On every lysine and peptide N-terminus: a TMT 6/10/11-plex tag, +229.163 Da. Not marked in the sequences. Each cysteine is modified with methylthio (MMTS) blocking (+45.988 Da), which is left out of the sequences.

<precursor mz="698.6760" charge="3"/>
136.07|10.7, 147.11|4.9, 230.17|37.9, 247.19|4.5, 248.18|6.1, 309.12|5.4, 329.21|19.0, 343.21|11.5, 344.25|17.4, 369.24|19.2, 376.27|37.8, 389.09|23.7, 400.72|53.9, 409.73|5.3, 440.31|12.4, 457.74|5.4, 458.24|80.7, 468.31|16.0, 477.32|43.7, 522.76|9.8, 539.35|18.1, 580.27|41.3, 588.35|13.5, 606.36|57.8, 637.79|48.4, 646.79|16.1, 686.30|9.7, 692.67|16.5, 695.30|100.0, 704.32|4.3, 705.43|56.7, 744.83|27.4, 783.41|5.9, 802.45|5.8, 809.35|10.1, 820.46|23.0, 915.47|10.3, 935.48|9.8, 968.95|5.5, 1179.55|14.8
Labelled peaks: whole tag 230.17, b4 2+ 343.21, y1 376.27, b5 2+ 400.72, b6 2+ 458.24, b2-NH3 468.31, y2 477.32, b7 2+ 522.76, b3-NH3 539.35, b8 2+ 580.27, y3-H2O 588.35, y3 606.36, b9 2+ 637.79, b10-H2O 2+ 686.30, p-H2O 3+ 692.67, b10 2+ 695.30, y4 705.43, b11 2+ 744.83, b5-NH3 783.41, y5-H2O 802.45, b12 2+ 809.35, y5 820.46, b6 915.47, y6 935.48, y8 1179.55
Likeliest peptide: RVAEDDEDDDVETK [firm]
Precursor mass error: -5.0 ppm | Intensity explained: 83% | Backbone bonds with an ion: 10 of 13 | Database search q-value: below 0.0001 | Neutral mass: 2093.006 Da

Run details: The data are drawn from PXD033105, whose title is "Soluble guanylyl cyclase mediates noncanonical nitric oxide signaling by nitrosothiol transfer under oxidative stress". Organisms in this study: Mus musculus and Rattus norvegicus. Enzymatic digestion was performed using trypsin. Acquisition was done on Q Exactive HF.